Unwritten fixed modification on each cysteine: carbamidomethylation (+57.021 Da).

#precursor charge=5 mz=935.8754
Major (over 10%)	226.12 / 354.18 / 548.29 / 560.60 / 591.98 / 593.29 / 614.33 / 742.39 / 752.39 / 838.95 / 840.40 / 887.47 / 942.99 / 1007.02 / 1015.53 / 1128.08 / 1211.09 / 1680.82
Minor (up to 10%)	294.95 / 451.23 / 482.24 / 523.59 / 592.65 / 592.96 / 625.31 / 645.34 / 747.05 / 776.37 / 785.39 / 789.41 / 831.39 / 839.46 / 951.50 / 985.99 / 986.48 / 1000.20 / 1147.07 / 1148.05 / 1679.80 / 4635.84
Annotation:
838.95	y14^2
887.47	y15^2
591.98	y15^3
951.50	y16^2
1015.53	y17^2
1128.08	y19^2
752.39	y19^3
776.37	b13^2
1679.80	b14
840.40	b14^2
560.60	b14^3
592.96	b15^3
625.31	b16^3
985.99	b17^2
1147.07	b20^2
1211.09	b21^2
548.29	y9-H2O^2
942.99	y16-NH3^2
1007.02	y17-NH3^2
831.39	b14-H2O^2
226.12	internal QP
354.18	internal QQP
451.23	internal QQPP
482.24	internal QQQP
645.34	internal PPPPQQ
986.48	b17^2 isotope
Possible peptides:
#1 VTYSSNHHLQQQQQPPPPPQQPQQQPPPQLQLQPGEEERR | highly likely
Modifications: none
Precursor mass error: +7.1 ppm
Bond coverage: 11 of 39
From protein: SLIT and NTRK-like protein 5 (SLITRK5, O94991)
Residues: 784-823
Protein's organism: Homo sapiens
Neutral mass: 4674.341 Da
Stretches of unproven order: V1-Q13, P18-Q20, P22-Q23, P27-R40

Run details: Source species: Homo sapiens. The peptides result from digestion with trypsin. The technique used to fragment the peptides was HCD.